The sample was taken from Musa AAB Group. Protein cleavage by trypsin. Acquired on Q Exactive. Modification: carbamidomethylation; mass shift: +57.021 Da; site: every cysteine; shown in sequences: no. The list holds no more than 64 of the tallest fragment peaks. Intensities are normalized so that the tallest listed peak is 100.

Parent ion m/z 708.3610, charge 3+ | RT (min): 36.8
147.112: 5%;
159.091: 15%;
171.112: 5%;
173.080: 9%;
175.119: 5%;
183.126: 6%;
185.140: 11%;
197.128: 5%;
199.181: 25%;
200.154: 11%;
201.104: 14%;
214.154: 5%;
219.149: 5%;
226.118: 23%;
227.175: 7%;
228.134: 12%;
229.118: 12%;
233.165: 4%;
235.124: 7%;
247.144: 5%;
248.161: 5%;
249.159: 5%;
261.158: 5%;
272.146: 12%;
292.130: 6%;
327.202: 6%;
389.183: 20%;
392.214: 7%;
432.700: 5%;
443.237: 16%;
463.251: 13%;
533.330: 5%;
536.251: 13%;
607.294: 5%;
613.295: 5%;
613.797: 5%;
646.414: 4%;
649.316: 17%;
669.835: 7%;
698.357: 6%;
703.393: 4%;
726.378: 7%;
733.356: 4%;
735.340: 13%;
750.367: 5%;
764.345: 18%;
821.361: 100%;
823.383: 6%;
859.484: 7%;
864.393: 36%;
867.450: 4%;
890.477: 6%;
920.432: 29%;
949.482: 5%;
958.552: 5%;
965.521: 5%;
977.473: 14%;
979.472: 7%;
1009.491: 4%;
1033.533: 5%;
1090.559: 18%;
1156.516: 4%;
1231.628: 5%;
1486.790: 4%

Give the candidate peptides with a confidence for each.
IIPQYFAGAELVGDGEAGSTK 0.99

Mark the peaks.
m/z 147.112: y(1)+
m/z 199.181: a(2)+
m/z 227.175: b(2)+
m/z 248.161: y(2)+
m/z 389.183: int PQY
m/z 392.214: y(4)+
m/z 463.251: y(5)+
m/z 536.251: int PQYF
m/z 649.316: y(7)+
m/z 764.345: y(8)+
m/z 821.361: y(9)+
m/z 890.477: b(8)+
m/z 920.432: y(10)+
m/z 1090.559: b(10)+

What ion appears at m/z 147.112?
Peak m/z 147.112 -> y(1)+: the last residue (K), charge 1+.

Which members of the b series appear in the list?
b2, b8 and b10.

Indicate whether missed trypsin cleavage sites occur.
None present.

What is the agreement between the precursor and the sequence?
With a calculated m/z of 708.3600, the error comes to +1.4 ppm.